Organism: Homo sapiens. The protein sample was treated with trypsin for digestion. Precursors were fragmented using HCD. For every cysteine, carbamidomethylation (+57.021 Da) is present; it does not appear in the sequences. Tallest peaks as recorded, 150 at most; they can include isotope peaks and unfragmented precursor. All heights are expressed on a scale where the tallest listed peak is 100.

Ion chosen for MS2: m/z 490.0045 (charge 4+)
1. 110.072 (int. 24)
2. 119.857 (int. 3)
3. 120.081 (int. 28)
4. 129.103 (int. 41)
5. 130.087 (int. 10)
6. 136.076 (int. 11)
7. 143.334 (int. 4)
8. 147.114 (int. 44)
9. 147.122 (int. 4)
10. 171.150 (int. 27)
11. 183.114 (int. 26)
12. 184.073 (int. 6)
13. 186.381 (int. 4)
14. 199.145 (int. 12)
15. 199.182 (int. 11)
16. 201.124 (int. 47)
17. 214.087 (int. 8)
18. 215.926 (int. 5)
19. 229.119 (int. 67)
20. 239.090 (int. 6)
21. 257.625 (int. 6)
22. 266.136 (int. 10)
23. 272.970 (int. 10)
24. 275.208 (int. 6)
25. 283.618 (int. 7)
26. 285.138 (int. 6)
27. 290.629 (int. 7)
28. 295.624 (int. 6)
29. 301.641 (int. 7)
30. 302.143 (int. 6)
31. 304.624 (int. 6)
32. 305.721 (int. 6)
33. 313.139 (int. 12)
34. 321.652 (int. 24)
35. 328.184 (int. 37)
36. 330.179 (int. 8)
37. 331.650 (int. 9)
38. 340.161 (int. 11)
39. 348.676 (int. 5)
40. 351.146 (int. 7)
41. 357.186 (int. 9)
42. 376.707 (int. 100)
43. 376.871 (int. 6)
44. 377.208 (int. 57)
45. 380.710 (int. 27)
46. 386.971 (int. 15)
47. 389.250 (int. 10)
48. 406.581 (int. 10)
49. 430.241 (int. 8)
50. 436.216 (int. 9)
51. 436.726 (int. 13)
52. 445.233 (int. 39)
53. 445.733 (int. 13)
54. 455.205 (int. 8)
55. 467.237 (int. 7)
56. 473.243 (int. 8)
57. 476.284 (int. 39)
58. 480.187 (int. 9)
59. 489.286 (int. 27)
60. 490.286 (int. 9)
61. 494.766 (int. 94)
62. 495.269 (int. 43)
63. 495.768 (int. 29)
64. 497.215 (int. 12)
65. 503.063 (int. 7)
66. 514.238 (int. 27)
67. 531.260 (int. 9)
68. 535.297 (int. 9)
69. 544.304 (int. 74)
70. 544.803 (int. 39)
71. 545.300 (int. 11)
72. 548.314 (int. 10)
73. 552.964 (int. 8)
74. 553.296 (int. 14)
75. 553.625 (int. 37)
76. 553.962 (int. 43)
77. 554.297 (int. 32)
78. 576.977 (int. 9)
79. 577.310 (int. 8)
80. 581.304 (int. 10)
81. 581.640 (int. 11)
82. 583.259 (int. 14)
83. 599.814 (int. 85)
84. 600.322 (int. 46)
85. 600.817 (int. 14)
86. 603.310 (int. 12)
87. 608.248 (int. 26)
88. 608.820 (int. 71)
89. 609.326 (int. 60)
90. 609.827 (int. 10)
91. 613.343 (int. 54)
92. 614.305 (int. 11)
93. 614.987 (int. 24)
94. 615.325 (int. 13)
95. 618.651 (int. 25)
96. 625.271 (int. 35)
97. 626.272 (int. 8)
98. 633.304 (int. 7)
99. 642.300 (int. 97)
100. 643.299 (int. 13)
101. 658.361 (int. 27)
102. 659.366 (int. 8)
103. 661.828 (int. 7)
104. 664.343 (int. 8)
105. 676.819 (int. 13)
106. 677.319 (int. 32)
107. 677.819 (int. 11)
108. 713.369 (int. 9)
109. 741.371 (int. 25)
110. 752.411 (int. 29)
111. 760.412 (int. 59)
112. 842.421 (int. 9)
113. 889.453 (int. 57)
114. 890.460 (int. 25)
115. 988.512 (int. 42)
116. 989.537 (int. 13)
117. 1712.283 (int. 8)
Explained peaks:
m/z 147.114: y1+
m/z 275.208: y2+
m/z 389.250: y3+
m/z 476.284: y4+
m/z 613.343: y5+
m/z 760.412: y6+
m/z 380.710: y6++
m/z 889.453: y7+
m/z 445.233: y7++
m/z 988.512: y8+
m/z 494.766: y8++
m/z 330.179: y8+++
m/z 544.304: y9++
m/z 608.820: y10++
m/z 658.361: y11++
m/z 576.977: y14+++
m/z 614.987: y15+++
m/z 514.238: b4+
m/z 257.625: b4++
m/z 642.300: b5+
m/z 321.652: b5++
m/z 741.371: b6+
m/z 129.103: y1-H2O+
m/z 130.087: y1-NH3+
m/z 436.726: y7-NH3++
m/z 535.297: y9-H2O++
m/z 599.814: y10-H2O++
m/z 713.369: y12-H2O++
m/z 497.215: b4-NH3+
m/z 625.271: b5-NH3+
m/z 313.139: b5-NH3++
m/z 614.305: a5+
m/z 171.150: internal-VV-CO
m/z 199.145: internal-VV
m/z 201.124: internal-VE-CO
m/z 229.119: internal-VE
m/z 285.138: internal-FH
m/z 467.237: internal-HSNK
m/z 110.072: imm H
m/z 120.081: imm F
m/z 445.733: y7++ isotope
m/z 495.269: y8++ isotope
m/z 495.768: y8++ 2nd isotope
m/z 544.803: y9++ isotope
m/z 545.300: y9++ 2nd isotope
m/z 577.310: y14+++ isotope
m/z 609.326: y10++ isotope
m/z 609.827: y10++ 2nd isotope
m/z 615.325: y15+++ isotope
m/z 626.272: b5-NH3+ isotope
m/z 643.299: b5+ isotope
m/z 890.460: y7+ isotope
Ranking:
1. NNREQVEVVEFHSNKK (0.99)
Calculated mass: 1955.9813 Da
Explained intensity: 62%
From protein: 40S small subunit processome assembly factor 1 (FSAF1, Q8NDD1)
Organism: Homo sapiens
Order not fixed by the main ion series: R3-E4